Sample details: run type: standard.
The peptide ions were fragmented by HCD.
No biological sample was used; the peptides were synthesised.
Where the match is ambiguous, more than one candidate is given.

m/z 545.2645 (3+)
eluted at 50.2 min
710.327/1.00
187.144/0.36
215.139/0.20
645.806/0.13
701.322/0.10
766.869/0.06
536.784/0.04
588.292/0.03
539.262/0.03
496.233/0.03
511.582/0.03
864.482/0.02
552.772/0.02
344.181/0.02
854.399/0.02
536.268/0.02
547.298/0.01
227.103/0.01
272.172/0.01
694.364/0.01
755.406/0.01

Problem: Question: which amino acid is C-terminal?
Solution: R = arginine.

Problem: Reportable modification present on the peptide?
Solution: Yes: carbamidomethylation on C8.

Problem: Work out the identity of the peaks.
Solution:
272.172	y2 +PR
547.298	y4 +FQ
694.364	y5 +F
854.399	y6 +C[+57.0215]
496.233	y7^2 +H
552.772	y8^2 +L
588.292	y9^2 +A
645.806	y10^2 +D
710.327	y11^2 +E
766.869	y12^2 +L
511.582	y12^3
215.139	b2 +TL
344.181	b3 +E
701.322	y11-H2O^2
187.144	a2
539.262	p-H2O^3

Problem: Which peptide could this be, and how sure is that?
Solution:
  TLEDALHC[+57.0215]FFQPR: very strong